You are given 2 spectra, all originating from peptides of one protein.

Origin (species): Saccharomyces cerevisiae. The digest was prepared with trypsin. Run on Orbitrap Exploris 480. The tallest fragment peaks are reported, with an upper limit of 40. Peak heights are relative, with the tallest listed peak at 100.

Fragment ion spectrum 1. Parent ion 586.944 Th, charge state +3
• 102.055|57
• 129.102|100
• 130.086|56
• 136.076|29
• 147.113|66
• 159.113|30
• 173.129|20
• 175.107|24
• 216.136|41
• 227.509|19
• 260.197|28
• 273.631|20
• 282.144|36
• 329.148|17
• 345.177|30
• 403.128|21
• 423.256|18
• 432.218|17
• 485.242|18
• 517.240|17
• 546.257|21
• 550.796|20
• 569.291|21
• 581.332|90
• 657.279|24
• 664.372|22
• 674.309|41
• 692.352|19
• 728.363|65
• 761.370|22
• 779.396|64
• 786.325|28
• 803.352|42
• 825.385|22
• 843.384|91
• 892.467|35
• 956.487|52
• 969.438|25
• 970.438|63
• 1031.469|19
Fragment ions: 147.113 y1 +K | 260.197 y2 +I | 423.256 y3 +Y | 581.332 y5 +GT | 728.363 y6 +M(ox) | 843.384 y7 +D | 956.487 y8 +L | 216.136 b2 +SK | 345.177 b3 +E | 546.257 b5 +SN | 273.631 b5++ | 674.309 b6 +Q | 803.352 b7 +E | 1031.469 b9 +LD | 129.102 y1-H2O | 130.086 y1-NH3 | 664.372 y6-CH4SO | 779.396 y7-CH4SO | 825.385 y7-H2O | 657.279 b6-NH3 | 329.148 b6-NH3++ | 786.325 b7-NH3 | 102.055 immonium E | 136.076 immonium Y
Candidate: SKESNQELDM(ox)GTYIK
Assignment confidence: 0.99
Could also be: none in contention

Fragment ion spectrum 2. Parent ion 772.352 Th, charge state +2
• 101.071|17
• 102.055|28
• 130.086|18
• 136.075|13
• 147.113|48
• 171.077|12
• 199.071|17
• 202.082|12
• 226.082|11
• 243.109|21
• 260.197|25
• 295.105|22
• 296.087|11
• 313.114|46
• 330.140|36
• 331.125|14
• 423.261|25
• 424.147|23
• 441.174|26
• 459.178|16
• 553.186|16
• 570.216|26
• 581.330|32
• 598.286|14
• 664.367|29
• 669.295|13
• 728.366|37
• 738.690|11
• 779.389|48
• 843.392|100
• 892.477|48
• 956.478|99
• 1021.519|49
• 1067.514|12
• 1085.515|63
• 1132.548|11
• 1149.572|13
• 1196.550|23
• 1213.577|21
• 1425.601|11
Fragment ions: 147.113 y1 +K | 260.197 y2 +I | 423.261 y3 +Y | 581.330 y5 +GT | 728.366 y6 +M(ox) | 843.392 y7 +D | 956.478 y8 +L | 1085.515 y9 +E | 1213.577 y10 +Q | 331.125 b3 +ESN | 459.178 b4 +Q | 130.086 y1-NH3 | 664.367 y6-CH4SO | 779.389 y7-CH4SO | 892.477 y8-CH4SO | 1021.519 y9-CH4SO | 1067.514 y9-H2O | 1149.572 y10-CH4SO | 1196.550 y10-NH3 | 598.286 y10-H2O++ | 199.071 b2-H2O | 313.114 b3-H2O | 441.174 b4-H2O | 570.216 b5-H2O | 102.055 a1 | 202.082 int(SN) | 243.109 int(NQ) | 330.140 int(SNQ) | 101.071 immonium Q | 136.075 immonium Y
Candidate: ESNQELDM(ox)GTYIK
Assignment confidence: 0.99
Could also be: none in contention

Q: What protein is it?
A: Mitochondrial inner membrane i-AAA protease supercomplex subunit MGR3 (MGR3, Q04472).

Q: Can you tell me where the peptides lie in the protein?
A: SKESNQELDMGTYIK (376-390), ESNQELDMGTYIK (378-390).

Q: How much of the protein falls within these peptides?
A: The covered part amounts to 15 of 501 residues (3%).